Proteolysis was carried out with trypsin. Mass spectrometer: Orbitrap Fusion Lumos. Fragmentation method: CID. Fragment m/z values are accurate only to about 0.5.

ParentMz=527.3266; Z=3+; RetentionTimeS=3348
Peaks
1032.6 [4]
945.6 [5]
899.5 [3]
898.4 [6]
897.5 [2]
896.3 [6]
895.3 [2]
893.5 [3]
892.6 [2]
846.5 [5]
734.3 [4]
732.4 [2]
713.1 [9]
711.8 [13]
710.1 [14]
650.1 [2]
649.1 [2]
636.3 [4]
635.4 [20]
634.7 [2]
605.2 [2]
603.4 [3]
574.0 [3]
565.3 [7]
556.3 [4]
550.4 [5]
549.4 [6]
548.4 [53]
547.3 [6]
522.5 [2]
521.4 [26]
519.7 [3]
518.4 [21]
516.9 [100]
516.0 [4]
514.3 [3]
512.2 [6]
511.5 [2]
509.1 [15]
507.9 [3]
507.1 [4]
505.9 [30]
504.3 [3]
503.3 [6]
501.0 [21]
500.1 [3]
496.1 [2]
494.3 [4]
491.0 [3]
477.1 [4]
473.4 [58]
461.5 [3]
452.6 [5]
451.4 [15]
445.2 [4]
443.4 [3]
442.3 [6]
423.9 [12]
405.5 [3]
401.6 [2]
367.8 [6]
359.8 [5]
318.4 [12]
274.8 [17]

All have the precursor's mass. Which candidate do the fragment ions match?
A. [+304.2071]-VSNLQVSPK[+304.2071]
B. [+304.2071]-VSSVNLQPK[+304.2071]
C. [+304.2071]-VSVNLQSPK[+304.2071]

Final answer: A, [+304.2071]-VSNLQVSPK[+304.2071].

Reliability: 99%
Peak assignments: 451.4 -> y1, 548.4 -> y2, 274.8 -> y2²⁺, 635.4 -> y3, 318.4 -> y3²⁺, 367.8 -> y4²⁺, 605.2 -> b3, 846.5 -> b5, 423.9 -> b5²⁺, 945.6 -> b6, 473.4 -> b6²⁺, 1032.6 -> b7, 516.9 -> b7²⁺, 521.4 -> parent-H2O³⁺, 452.6 -> y1 isotope, 549.4 -> y2 isotope, 636.3 -> y3 isotope